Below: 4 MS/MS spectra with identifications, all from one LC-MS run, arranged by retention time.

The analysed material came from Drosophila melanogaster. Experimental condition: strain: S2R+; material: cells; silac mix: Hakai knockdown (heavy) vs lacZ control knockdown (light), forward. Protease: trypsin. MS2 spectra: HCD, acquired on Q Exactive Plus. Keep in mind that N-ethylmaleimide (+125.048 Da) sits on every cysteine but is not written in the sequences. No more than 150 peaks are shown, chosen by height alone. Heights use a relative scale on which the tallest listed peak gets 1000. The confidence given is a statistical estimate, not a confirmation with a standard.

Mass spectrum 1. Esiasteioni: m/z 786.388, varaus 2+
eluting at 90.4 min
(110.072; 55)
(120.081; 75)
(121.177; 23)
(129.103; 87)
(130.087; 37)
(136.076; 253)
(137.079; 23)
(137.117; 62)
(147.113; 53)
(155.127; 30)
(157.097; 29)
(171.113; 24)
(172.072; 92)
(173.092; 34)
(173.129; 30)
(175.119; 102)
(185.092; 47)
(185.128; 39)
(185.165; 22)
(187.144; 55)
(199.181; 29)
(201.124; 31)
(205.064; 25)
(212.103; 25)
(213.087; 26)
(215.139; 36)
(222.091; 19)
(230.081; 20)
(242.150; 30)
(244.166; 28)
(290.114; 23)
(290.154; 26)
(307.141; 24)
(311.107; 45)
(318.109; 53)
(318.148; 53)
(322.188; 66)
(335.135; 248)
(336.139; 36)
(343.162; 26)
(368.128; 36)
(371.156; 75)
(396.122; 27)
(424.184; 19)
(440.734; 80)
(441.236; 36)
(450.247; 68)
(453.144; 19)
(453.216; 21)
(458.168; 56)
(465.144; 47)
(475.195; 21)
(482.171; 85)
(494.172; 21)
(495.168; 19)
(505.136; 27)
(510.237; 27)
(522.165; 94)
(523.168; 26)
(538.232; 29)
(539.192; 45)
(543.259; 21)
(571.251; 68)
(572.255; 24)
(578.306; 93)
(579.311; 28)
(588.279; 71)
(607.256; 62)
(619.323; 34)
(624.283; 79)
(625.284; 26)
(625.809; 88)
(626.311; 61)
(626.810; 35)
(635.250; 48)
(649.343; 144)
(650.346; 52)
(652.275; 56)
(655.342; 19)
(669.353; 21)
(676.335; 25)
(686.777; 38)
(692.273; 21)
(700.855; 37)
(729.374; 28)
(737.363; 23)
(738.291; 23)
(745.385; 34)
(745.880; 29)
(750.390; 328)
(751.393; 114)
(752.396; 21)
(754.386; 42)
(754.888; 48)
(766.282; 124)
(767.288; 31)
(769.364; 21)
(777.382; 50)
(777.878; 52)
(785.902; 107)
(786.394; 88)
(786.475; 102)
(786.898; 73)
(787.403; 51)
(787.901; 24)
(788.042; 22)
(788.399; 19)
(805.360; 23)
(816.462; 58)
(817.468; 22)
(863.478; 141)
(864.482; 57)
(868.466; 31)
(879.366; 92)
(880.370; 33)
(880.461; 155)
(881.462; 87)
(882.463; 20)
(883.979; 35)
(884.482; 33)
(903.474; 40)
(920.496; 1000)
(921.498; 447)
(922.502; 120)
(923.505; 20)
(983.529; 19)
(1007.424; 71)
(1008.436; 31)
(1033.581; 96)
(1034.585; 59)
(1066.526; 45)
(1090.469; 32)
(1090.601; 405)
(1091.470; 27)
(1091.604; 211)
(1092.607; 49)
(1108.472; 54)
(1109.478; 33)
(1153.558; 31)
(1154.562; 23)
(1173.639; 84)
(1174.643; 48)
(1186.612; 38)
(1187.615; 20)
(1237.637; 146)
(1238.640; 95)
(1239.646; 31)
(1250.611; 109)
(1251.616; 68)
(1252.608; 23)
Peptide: NGYM[+15.9949]GIGLTAQQFR - 0.99
Marked peaks:
m/z 120.081: Imm-F
m/z 136.076: Imm-Y
m/z 137.079: Imm-Y isotope
m/z 171.113: internal GI
m/z 172.072: b2
m/z 173.092: internal TA
m/z 175.119: y1
m/z 187.144: internal LT-CO
m/z 205.064: internal M[+15.9949]G
m/z 215.139: internal LT
m/z 307.141: a3
m/z 311.107: internal YM[+15.9949]
m/z 318.109: b3-NH3
m/z 318.148: internal M[+15.9949]GI
m/z 322.188: y2
m/z 335.135: b3
m/z 336.139: b3 isotope
m/z 368.128: internal GYM[+15.9949]
m/z 450.247: y3
m/z 465.144: b4-NH3
m/z 475.195: b5-CH4SO
m/z 482.171: b4
m/z 522.165: b5-NH3
m/z 523.168: b5-NH3 isotope
m/z 539.192: b5
m/z 578.306: y4
m/z 579.311: y4 isotope
m/z 588.279: b6-CH4SO
m/z 619.323: y11++
m/z 624.283: a6
m/z 625.284: a6 isotope
m/z 635.250: b6-NH3
m/z 649.343: y5
m/z 650.346: y5 isotope
m/z 652.275: b6
m/z 692.273: b7-NH3
m/z 700.855: y12++
m/z 750.390: y6
m/z 751.393: y6 isotope
m/z 752.396: y6 2nd isotope
m/z 754.386: precursor-CH4SO++
m/z 754.888: precursor-CH4SO++ isotope
m/z 777.382: precursor-H2O++
m/z 777.878: precursor-NH3++
m/z 805.360: b8-NH3
m/z 863.478: y7
m/z 864.482: y7 isotope
m/z 903.474: y8-NH3
m/z 920.496: y8
m/z 921.498: y8 isotope
m/z 922.502: y8 2nd isotope
m/z 923.505: y8 3rd isotope
m/z 1033.581: y9
m/z 1034.585: y9 isotope
m/z 1090.601: y10
m/z 1091.604: y10 isotope
m/z 1092.607: y10 2nd isotope
m/z 1173.639: y11-CH4SO
m/z 1174.643: y11-CH4SO isotope
m/z 1237.637: y11
m/z 1238.640: y11 isotope
m/z 1239.646: y11 2nd isotope

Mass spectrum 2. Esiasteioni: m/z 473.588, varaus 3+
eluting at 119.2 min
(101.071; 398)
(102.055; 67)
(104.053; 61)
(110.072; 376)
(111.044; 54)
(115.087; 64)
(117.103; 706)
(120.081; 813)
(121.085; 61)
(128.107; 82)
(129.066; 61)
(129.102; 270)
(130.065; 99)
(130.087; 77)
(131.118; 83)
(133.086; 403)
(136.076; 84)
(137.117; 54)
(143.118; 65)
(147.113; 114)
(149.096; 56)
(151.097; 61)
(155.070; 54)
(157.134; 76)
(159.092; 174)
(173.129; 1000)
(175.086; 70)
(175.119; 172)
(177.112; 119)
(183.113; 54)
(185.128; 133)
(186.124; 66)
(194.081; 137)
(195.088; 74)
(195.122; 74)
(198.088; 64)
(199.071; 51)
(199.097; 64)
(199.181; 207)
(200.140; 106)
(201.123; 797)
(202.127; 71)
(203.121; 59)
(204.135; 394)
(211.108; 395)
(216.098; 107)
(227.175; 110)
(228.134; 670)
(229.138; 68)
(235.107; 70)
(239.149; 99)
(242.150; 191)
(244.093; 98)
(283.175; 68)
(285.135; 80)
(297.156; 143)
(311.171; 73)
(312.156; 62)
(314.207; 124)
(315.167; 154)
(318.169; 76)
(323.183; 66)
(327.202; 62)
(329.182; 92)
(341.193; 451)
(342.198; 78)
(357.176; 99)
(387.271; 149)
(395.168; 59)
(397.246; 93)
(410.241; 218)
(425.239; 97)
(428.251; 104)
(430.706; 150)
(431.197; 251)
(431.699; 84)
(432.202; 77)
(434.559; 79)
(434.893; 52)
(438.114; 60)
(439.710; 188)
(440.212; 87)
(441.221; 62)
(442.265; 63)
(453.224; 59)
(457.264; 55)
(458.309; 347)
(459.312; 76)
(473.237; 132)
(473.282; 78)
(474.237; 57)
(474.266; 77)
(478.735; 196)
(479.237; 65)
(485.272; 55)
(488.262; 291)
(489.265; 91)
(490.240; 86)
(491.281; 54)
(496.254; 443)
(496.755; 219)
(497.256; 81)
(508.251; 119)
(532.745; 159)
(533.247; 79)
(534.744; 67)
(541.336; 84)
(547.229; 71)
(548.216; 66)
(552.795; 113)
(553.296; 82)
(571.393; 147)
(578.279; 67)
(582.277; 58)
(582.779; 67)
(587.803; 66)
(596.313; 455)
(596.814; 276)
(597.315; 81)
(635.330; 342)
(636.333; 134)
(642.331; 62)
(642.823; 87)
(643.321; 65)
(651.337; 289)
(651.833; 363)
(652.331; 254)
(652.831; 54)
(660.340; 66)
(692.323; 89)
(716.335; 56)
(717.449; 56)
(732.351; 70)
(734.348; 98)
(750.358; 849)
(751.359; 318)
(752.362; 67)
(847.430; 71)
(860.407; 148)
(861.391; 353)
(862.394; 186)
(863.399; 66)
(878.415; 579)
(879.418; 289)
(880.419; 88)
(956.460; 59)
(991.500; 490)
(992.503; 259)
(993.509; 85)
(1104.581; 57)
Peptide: VQSLLQDFFHGK - 0.99
Marked peaks:
m/z 101.071: Imm-Q
m/z 110.072: Imm-H
m/z 120.081: Imm-F
m/z 121.085: Imm-F isotope
m/z 129.102: y1-H2O
m/z 130.087: y1-NH3
m/z 147.113: y1
m/z 173.129: internal SL-CO
m/z 183.113: internal SL-H2O
m/z 186.124: y2-H2O
m/z 195.088: internal HG
m/z 198.088: internal QS-H2O
m/z 199.181: internal LL-CO
m/z 200.140: a2
m/z 201.123: internal SL
m/z 202.127: internal SL isotope
m/z 204.135: y2
m/z 211.108: b2-NH3
m/z 216.098: internal QS
m/z 227.175: internal LL
m/z 228.134: b2
m/z 229.138: b2 isotope
m/z 242.150: internal LQ
m/z 244.093: internal QD
m/z 285.135: internal FH
m/z 297.156: b3-H2O
m/z 311.171: internal QSL-H2O
m/z 314.207: internal SLL
m/z 315.167: b3
m/z 318.169: y5++
m/z 323.183: y3-H2O
m/z 329.182: internal QSL
m/z 341.193: y3
m/z 342.198: y3 isotope
m/z 357.176: internal LQD
m/z 410.241: b4-H2O
m/z 428.251: b4
m/z 430.706: y7-H2O++
m/z 431.197: y7-NH3++
m/z 431.699: y7-NH3++ isotope
m/z 432.202: internal FFH
m/z 439.710: y7++
m/z 440.212: y7++ isotope
m/z 442.265: internal QSLL
m/z 488.262: y4
m/z 489.265: y4 isotope
m/z 496.254: y8++
m/z 496.755: y8++ isotope
m/z 497.256: y8++ 2nd isotope
m/z 541.336: b5
m/z 547.229: internal DFFH
m/z 552.795: y9++
m/z 553.296: y9++ isotope
m/z 587.803: y10-NH3++
m/z 596.313: y10++
m/z 596.814: y10++ isotope
m/z 597.315: y10++ 2nd isotope
m/z 635.330: y5
m/z 636.333: y5 isotope
m/z 651.337: y11-H2O++
m/z 651.833: y11-NH3++
m/z 652.331: y11-NH3++ isotope
m/z 652.831: y11-NH3++ 2nd isotope
m/z 660.340: y11++
m/z 732.351: y6-H2O
m/z 750.358: y6
m/z 751.359: y6 isotope
m/z 752.362: y6 2nd isotope
m/z 860.407: y7-H2O
m/z 861.391: y7-NH3
m/z 862.394: y7-NH3 isotope
m/z 863.399: y7-NH3 2nd isotope
m/z 878.415: y7
m/z 879.418: y7 isotope
m/z 880.419: y7 2nd isotope
m/z 991.500: y8
m/z 992.503: y8 isotope
m/z 993.509: y8 2nd isotope
m/z 1104.581: y9

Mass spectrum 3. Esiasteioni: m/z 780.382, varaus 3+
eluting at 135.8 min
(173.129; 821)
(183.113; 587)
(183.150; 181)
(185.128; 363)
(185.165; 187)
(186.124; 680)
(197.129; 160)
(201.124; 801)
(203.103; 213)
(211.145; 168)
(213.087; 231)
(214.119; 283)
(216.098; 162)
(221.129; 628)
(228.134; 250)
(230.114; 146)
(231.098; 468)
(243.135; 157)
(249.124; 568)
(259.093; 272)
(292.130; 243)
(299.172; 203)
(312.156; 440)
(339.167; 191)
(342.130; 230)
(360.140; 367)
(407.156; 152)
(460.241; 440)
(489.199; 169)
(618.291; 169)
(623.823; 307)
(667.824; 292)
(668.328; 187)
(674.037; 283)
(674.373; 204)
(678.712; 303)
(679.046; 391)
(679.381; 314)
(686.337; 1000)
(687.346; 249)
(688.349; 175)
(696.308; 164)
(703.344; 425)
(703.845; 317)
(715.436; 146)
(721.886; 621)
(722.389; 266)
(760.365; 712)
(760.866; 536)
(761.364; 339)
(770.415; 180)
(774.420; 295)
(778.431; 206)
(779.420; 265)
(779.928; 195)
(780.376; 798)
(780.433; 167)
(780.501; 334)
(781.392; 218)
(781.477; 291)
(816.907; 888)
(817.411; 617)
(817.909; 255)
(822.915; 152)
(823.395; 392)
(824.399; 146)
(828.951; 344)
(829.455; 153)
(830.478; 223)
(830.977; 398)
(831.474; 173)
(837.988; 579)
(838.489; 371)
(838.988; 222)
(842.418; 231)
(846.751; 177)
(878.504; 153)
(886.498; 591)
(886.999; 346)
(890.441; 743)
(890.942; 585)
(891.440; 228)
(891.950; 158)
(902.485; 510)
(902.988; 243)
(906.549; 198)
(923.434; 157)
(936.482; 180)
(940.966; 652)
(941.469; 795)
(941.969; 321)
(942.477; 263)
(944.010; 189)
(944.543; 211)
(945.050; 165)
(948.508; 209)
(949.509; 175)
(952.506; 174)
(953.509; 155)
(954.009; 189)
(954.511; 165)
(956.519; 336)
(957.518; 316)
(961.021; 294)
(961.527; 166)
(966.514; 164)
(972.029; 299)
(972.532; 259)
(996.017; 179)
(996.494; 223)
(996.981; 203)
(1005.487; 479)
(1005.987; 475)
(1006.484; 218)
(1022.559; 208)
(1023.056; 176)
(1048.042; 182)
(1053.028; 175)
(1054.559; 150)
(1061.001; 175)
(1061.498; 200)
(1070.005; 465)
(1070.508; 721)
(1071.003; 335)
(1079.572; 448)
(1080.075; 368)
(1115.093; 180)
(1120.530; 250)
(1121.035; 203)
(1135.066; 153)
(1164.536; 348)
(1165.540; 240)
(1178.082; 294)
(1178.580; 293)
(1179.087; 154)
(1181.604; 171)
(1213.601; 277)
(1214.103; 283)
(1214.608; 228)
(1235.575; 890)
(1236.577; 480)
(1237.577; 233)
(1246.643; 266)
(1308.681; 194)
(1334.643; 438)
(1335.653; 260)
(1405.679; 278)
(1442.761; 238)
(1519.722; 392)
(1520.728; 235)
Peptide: VTEETFLNAVACLHPEPTDK - 0.99
Organism: Drosophila melanogaster
Marked peaks:
m/z 173.129: a2
m/z 183.113: b2-H2O
m/z 201.124: b2
m/z 299.172: internal LNA
m/z 312.156: b3-H2O
m/z 342.130: internal TEE-H2O
m/z 360.140: internal TEE
m/z 460.241: y4
m/z 618.291: y10++
m/z 667.824: y11++
m/z 668.328: y11++ isotope
m/z 686.337: y6
m/z 687.346: y6 isotope
m/z 688.349: y6 2nd isotope
m/z 703.344: y12++
m/z 703.845: y12++ isotope
m/z 760.365: y13++
m/z 760.866: y13++ isotope
m/z 761.364: y13++ 2nd isotope
m/z 780.376: precursor+++
m/z 816.907: y14++
m/z 817.411: y14++ isotope
m/z 817.909: y14++ 2nd isotope
m/z 823.395: y7
m/z 824.399: y7 isotope
m/z 890.441: y15++
m/z 890.942: y15++ isotope
m/z 891.440: y15++ 2nd isotope
m/z 891.950: y15++ 3rd isotope
m/z 936.482: y8
m/z 940.966: y16++
m/z 941.469: y16++ isotope
m/z 941.969: y16++ 2nd isotope
m/z 942.477: y16++ 3rd isotope
m/z 996.981: y17-NH3++
m/z 1005.487: b9
m/z 1006.484: b9 isotope
m/z 1061.001: y18-H2O++
m/z 1061.498: y18-H2O++ isotope
m/z 1070.005: y18++
m/z 1070.508: y18++ isotope
m/z 1071.003: y18++ 2nd isotope
m/z 1120.530: y19++
m/z 1121.035: y19++ isotope
m/z 1164.536: y9
m/z 1165.540: y9 isotope
m/z 1235.575: y10
m/z 1236.577: y10 isotope
m/z 1237.577: y10 2nd isotope
m/z 1334.643: y11
m/z 1335.653: y11 isotope
m/z 1405.679: y12
m/z 1519.722: y13
m/z 1520.728: y13 isotope

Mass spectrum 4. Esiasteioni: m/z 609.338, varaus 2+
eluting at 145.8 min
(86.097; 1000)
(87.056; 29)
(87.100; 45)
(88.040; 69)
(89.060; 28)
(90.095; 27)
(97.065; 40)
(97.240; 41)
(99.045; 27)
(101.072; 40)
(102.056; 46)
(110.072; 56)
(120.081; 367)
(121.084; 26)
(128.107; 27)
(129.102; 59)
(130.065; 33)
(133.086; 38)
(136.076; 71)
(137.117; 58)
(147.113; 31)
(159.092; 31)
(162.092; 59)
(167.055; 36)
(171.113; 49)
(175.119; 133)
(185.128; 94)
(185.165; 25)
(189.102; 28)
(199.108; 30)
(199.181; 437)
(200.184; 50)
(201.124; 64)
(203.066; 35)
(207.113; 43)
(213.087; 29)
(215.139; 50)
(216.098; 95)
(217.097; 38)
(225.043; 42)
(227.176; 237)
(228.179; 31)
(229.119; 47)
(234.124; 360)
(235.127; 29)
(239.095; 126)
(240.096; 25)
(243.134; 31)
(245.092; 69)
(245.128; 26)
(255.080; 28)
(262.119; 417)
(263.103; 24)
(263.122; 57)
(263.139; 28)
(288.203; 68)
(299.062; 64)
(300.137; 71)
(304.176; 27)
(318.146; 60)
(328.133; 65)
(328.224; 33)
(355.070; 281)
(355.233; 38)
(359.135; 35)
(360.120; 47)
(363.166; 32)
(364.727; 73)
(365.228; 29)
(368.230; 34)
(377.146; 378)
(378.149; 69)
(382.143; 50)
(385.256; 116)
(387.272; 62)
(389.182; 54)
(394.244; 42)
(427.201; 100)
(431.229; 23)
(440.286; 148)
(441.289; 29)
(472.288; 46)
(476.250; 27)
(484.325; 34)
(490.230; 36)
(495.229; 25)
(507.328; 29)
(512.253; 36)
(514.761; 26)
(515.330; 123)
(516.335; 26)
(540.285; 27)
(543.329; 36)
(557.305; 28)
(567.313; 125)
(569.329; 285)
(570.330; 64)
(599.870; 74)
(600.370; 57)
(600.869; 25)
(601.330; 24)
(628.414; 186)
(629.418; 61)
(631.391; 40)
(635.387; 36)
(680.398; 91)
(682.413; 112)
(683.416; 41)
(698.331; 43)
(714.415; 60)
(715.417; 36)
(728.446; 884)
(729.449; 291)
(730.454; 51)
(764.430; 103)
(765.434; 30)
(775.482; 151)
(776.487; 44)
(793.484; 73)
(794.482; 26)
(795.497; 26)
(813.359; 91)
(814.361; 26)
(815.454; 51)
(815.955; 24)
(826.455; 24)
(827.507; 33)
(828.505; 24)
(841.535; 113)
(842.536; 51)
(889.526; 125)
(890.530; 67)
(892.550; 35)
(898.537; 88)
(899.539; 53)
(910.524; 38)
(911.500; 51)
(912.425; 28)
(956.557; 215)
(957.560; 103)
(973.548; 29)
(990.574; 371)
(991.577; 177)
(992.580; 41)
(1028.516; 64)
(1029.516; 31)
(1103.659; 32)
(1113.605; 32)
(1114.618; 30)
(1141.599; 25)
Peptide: NFDLPFVPLR - 0.99
Organism: Drosophila melanogaster
Marked peaks:
m/z 86.097: Imm-L/I
m/z 87.056: a1
m/z 87.100: Imm-L/I isotope
m/z 88.040: Imm-D
m/z 120.081: Imm-F
m/z 121.084: Imm-F isotope
m/z 175.119: y1
m/z 201.124: internal DL-CO
m/z 229.119: internal DL
m/z 234.124: a2
m/z 235.127: a2 isotope
m/z 245.092: b2-NH3
m/z 245.128: internal PF
m/z 262.119: b2
m/z 263.103: internal FD
m/z 263.122: b2 isotope
m/z 288.203: y2
m/z 359.135: b3-H2O
m/z 360.120: b3-NH3
m/z 364.727: y6++
m/z 365.228: y6++ isotope
m/z 368.230: y3-NH3
m/z 377.146: b3
m/z 378.149: b3 isotope
m/z 385.256: y3
m/z 484.325: y4
m/z 490.230: b4
m/z 631.391: y5
m/z 728.446: y6
m/z 729.449: y6 isotope
m/z 730.454: y6 2nd isotope
m/z 841.535: y7
m/z 842.536: y7 isotope
m/z 956.557: y8
m/z 957.560: y8 isotope
Probable second peptide in the scan: LLTNFLQVLR/2 at m/z 608.88, with b2 227.176, b3 328.224, y3 387.272, y4 515.330, y5 628.414, y6 775.482, y7 889.526, y8 990.574, y9 1103.659